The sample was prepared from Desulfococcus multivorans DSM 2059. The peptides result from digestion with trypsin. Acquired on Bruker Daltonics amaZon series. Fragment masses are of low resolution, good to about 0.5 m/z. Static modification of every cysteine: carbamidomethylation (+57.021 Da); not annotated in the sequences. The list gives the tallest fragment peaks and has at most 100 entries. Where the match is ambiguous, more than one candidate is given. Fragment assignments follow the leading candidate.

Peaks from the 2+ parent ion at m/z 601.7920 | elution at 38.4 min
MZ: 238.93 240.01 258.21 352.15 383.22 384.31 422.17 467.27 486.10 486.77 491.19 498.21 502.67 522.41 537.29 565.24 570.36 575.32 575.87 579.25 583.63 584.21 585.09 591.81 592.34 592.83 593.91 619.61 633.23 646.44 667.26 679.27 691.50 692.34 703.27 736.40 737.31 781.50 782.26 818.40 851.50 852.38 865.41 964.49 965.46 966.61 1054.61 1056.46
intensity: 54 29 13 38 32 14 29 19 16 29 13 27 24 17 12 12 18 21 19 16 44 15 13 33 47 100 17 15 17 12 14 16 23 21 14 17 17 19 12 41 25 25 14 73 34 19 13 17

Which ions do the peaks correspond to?
422.17 y3 +FQK; 537.29 y4 +D; 679.27 y6 +AA; 736.40 y7 +G; 851.50 y8 +D; 964.49 y9 +I; 238.93 b2 +TH; 352.15 b3 +I; 467.27 b4 +D; 781.50 b8; 1056.46 b10 +FQ; 258.21 y2-NH3; 592.83 precursor-H2O 2+; 965.46 y9 isotope

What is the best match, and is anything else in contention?
  THIDGAADFQK [very high, 99%]